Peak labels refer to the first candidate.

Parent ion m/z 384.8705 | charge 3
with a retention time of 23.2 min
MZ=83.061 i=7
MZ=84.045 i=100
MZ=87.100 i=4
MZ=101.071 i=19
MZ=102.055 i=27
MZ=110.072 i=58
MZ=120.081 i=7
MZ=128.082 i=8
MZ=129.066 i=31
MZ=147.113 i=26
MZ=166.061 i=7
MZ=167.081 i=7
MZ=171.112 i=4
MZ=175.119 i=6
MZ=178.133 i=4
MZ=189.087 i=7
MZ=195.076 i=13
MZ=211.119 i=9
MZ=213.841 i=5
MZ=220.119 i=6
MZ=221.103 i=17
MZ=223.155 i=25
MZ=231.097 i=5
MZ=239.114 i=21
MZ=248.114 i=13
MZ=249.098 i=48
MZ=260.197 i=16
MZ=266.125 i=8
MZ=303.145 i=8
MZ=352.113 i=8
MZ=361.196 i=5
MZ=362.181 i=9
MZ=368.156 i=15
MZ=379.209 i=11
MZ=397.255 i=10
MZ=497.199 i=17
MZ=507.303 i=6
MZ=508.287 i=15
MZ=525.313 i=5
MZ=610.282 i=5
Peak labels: [(84.045, "E-H2O immonium"), (101.071, "a(1)"), (102.055, "E immonium"), (110.072, "H immonium"), (147.113, "y(1)"), (239.114, "b(2)-H2O"), (260.197, "y(2)"), (368.156, "b(3)-H2O"), (379.209, "int(IQH)"), (397.255, "y(3)"), (497.199, "b(4)-H2O"), (507.303, "y(4)-H2O"), (508.287, "y(4)-NH3"), (525.313, "y(4)"), (610.282, "b(5)-H2O")]
Likeliest peptide: QQEEIQHIK
Estimated confidence: almost certain, 99%
Modified residues: none
Calculated monoisotopic mass: 1151.5935 Da
Matched intensity: 56%
Backbone bonds with an ion: 4 of 8
Taxon: Saccharomyces cerevisiae
Order not shown by the fragments: Q1-I5

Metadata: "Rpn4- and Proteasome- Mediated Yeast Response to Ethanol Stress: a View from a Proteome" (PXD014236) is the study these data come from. Organism(s): Saccharomyces cerevisiae. The protease used was trypsin. Acquisition instrument: Q Exactive HF.